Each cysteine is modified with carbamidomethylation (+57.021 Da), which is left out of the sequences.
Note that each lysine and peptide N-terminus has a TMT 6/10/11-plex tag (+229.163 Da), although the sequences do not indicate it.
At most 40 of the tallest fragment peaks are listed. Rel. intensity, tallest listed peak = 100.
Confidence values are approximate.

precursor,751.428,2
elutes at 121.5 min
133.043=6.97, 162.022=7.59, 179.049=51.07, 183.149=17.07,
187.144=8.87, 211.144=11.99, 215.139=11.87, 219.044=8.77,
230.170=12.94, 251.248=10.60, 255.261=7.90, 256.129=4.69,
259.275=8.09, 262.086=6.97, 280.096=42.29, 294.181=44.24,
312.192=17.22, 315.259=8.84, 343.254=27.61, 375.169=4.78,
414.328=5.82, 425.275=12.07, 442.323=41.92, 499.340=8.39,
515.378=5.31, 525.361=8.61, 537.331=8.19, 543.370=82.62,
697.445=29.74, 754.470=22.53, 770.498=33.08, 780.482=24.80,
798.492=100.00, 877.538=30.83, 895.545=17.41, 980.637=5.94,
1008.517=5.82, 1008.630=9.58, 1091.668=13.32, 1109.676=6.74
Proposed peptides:
  LVTPTPGLTLTC | 50%
  LVTPTGPLTLTC | 45%
These differ by one swap of neighbours.
Matched peaks for the leading candidate: 133.043 (immonium C(cam)) | 179.049 (y1) | 187.144 (internal-LT-CO) | 215.139 (internal-LT) | 230.170 (tag ion) | 256.129 (internal-TPG) | 262.086 (y2-H2O) | 280.096 (y2) | 315.259 (a1) | 343.254 (b1) | 375.169 (y3-H2O) | 414.328 (a2) | 442.323 (b2) | 515.378 (a3) | 525.361 (b3-H2O) | 543.370 (b3) | 877.538 (b7-H2O) | 895.545 (b7) | 980.637 (a8) | 1008.630 (b8) | 1091.668 (b9-H2O) | 1109.676 (b9)

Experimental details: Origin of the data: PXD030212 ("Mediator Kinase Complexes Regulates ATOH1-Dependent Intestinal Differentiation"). organism=Mus musculus. Conditions of this sample: material: small intestinal organoids. Proteolytic enzyme: trypsin. Instrument for these spectra: Orbitrap Exploris 480.